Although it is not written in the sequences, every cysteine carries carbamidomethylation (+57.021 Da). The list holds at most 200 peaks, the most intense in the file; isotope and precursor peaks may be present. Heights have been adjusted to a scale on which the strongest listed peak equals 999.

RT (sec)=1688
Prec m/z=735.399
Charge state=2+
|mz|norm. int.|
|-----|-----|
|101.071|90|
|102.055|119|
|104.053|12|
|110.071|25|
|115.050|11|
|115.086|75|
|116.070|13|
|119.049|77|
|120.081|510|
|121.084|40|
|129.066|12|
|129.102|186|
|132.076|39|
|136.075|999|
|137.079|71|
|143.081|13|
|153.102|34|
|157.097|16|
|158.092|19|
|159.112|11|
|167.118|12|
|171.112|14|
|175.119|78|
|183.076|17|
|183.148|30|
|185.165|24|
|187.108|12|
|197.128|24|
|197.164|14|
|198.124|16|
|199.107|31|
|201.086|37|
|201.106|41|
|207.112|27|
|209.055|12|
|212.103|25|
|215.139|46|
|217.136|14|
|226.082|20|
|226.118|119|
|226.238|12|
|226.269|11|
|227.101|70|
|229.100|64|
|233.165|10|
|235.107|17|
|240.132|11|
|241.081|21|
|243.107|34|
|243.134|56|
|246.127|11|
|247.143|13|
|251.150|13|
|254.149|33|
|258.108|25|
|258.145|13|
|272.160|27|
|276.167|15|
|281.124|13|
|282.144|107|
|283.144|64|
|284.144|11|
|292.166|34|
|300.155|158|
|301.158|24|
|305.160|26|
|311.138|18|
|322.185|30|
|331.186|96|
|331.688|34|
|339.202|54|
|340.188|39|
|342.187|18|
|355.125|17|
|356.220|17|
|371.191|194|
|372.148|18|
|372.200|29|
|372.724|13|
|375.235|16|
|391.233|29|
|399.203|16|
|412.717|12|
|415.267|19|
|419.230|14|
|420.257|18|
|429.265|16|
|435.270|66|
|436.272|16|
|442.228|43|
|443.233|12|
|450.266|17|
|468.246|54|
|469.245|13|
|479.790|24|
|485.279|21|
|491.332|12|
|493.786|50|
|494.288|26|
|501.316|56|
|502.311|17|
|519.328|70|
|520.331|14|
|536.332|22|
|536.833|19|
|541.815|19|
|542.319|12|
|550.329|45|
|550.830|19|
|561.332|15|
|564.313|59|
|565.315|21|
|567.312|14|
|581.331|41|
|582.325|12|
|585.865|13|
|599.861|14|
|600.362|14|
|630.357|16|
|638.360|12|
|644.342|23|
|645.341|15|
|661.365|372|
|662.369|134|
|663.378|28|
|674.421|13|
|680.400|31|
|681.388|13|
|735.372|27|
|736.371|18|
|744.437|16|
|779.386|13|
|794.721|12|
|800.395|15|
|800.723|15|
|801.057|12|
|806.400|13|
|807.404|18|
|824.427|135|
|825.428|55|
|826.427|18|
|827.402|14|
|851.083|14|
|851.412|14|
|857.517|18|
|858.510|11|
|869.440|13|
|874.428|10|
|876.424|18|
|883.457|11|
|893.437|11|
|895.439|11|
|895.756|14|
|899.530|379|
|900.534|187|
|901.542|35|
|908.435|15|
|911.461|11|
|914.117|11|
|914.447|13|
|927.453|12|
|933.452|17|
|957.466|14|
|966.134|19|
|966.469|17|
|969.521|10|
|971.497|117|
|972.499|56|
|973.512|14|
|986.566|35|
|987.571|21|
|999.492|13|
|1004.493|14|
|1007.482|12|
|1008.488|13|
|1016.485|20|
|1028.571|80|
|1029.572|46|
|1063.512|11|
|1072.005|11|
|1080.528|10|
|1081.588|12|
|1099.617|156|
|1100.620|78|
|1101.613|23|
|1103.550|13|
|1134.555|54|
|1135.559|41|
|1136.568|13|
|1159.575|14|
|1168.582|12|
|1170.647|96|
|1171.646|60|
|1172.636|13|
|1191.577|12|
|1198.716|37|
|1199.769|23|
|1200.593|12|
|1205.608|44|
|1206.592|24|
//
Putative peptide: (ac)-ASVAAEPQLSVVTR (firm, 99%)
Chemical formula: C63H108N18O22
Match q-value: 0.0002
Precursor neutral mass: 1468.783 Da
Residues the ladder does not order: A1-S2, P7-Q8, S10-V11
Peak identities: imm. Q = 101.07, imm. E = 102.06, y1-NH3+ = 158.09, y1+ = 175.12, b2-H2O+ = 183.08, b2+ = 201.09, SVA-H2O internal = 240.13, SVA internal = 258.15, a3+ = 272.16, y2+ = 276.17, b3-H2O+ = 282.14, b3+ = 300.16, b3+ M+1 = 301.16, PQL internal = 339.20, b4+ = 371.19, y3+ = 375.24, b5+ = 442.23, b5+ M+1 = 443.23, y8++ = 450.27, EPQL internal = 468.25, y5+ = 561.33, y6+ = 674.42, y8+ = 899.53, y8+ M+1 = 900.53, y8+ M+2 = 901.54, y9+ = 1028.57, y9+ M+1 = 1029.57, y10-H2O+ = 1081.59, y10+ = 1099.62, y10+ M+1 = 1100.62, y11+ = 1170.65, y11+ M+1 = 1171.65

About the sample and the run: Enzyme: trypsin. The measurements were made on Orbitrap Exploris 480.